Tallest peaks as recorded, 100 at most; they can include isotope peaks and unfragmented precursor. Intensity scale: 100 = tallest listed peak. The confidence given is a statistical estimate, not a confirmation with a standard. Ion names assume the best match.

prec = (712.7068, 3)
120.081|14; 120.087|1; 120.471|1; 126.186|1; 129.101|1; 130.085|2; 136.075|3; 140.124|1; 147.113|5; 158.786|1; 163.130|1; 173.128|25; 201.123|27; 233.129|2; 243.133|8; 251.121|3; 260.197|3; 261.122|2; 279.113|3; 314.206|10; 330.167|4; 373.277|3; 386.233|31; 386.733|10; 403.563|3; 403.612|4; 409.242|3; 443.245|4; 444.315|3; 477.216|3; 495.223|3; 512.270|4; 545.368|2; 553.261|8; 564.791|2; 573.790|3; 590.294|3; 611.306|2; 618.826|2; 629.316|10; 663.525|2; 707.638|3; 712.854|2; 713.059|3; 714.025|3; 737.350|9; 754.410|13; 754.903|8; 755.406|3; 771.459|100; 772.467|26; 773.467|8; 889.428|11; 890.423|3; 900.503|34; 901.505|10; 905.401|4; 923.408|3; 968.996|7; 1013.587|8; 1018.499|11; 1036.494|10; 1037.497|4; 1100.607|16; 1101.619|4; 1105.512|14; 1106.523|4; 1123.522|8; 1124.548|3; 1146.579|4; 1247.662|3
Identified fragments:
mz,ion
120.08,imm. F
129.10,y1-H2O
130.09,y1-NH3
136.08,imm. Y
147.11,y1
173.13,a2
201.12,b2
233.13,internal PY-CO
243.13,internal LE
260.20,y2
261.12,internal PY
314.21,b3
330.17,internal SIE
373.28,y3
386.23,y7++
386.73,y7++ iso1
443.25,b4
444.32,y4
495.22,internal PYFS
512.27,internal PETAI
545.37,y5
611.31,b6-H2O
629.32,b6
737.35,internal PYFSIE
754.41,y13++
771.46,y7
772.47,y7 iso1
773.47,y7 iso2
889.43,b8
900.50,y8
901.51,y8 iso1
1013.59,y9
1018.50,b9-H2O
1036.49,b9
1037.50,b9 iso1
1100.61,y10
1101.62,y10 iso1
1105.51,b10-H2O
1106.52,b10-H2O iso1
1123.52,b10
1247.66,y11
Peptide matches:
#1 SILEGQ(deam)PYFSIEPETAIIK, probability 0.99
Modifications: deamidation on Q6 | Monoisotopic mass: 2135.1038 Da | Precursor mass error: -2.4 ppm | Source protein: Cadherin-8 (CDH8, P55286) | Residues whose order the peaks leave open: S1-I2, G5-Q6, P7-Y8, P13-E14

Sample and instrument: Derived from Homo sapiens. The method of fragmentation was HCD.